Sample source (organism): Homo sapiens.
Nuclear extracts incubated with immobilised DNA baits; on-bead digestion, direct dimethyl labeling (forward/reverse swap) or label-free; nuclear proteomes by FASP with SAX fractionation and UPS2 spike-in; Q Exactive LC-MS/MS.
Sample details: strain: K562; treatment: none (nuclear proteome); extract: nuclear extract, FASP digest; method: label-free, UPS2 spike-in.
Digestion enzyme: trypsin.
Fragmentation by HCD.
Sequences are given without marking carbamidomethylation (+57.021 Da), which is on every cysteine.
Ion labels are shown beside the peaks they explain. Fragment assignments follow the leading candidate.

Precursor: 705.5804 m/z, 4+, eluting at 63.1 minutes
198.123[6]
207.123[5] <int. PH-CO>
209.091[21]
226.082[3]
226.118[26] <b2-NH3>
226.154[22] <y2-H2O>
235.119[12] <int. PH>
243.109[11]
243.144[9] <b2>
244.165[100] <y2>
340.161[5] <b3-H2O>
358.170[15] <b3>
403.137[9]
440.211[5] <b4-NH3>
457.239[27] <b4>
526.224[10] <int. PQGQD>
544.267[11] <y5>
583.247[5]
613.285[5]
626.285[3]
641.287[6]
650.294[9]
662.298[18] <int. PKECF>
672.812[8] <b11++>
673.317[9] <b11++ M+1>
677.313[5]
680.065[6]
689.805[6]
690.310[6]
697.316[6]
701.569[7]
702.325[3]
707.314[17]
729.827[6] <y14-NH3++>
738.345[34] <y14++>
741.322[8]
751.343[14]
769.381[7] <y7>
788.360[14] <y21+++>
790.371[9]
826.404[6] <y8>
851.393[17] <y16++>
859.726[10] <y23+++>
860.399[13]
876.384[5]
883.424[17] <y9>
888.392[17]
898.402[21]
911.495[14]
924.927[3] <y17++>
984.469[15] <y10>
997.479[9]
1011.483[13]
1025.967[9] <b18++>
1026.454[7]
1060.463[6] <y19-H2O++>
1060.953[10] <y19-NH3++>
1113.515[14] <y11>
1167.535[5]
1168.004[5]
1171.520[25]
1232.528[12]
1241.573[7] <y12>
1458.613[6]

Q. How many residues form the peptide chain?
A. The peptide has 25 residues.

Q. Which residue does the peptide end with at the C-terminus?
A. K = lysine.

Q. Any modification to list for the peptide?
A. No modification to report.

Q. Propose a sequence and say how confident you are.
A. NKDVPKECFPEPHQETGGPQGQDPK (0.99)

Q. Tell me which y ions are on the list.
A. y2, y5, y7, y8, y9, y10, y11, y12, y14, y16, y17, y21 and y23.

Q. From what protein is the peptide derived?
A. Hemogen (HEMGN, Q9BXL5), residues 415 to 439.